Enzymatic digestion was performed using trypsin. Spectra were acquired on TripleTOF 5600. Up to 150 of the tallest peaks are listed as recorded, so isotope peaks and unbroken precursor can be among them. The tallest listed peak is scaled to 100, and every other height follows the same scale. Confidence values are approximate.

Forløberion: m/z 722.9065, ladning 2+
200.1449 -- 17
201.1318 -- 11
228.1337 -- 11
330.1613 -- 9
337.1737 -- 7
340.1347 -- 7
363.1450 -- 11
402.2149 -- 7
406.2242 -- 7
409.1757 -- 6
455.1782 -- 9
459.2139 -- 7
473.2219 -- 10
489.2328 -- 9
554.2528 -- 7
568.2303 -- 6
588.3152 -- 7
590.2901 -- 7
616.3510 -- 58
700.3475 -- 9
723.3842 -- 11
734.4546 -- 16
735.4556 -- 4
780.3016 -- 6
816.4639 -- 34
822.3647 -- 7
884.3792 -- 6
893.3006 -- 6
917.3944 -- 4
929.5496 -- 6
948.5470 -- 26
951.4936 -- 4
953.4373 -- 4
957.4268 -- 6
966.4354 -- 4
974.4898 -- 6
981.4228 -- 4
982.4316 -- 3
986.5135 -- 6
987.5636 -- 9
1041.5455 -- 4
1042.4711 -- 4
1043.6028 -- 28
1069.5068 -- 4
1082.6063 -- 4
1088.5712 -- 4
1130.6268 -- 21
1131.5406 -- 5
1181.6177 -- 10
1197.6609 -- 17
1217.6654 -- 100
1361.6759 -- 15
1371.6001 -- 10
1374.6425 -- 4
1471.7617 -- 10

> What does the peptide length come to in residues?
Number of residues: 15.

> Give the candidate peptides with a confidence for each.
NISSGGLSIPGLSSR (confidence 0.99)

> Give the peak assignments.
y13 = 1217.67, y6 = 616.35, y8 = 816.46, y11 = 1043.60, y12 = 1130.63, a2 = 200.14, b2 = 228.13, b5 = 459.21, y9 = 929.55

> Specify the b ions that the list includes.
b2 and b5.

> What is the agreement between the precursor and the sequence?
+21.0 ppm, based on a calculated m/z of 722.8914.

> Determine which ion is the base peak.
m/z 1217.6654, ion y13, the last 13 residues (SSGGLSIPGLSSR), charge 1+.